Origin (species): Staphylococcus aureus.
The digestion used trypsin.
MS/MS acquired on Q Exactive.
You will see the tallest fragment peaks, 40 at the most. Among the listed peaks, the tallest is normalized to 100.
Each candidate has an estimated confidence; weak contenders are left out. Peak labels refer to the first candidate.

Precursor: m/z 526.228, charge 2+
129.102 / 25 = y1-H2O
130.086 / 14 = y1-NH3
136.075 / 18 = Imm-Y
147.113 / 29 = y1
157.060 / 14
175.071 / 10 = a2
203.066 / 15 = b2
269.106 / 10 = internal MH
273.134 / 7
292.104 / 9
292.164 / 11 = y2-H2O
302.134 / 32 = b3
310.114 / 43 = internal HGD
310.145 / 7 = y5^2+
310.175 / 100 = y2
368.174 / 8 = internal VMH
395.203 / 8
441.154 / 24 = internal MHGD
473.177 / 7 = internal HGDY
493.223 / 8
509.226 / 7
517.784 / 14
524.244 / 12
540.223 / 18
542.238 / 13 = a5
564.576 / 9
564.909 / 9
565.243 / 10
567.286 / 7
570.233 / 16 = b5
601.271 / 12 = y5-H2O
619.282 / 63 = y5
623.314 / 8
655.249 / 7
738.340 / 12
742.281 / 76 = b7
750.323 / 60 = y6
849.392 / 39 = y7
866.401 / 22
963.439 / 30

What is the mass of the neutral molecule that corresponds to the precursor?
Mass (neutral) 1050.441 Da, computed as (m/z − 1.00728) × 2.

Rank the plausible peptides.
SDVMHGDYK
Posterior probability: 0.99
Alternatives: -

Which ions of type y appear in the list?
y1, y2, y5, y6 and y7.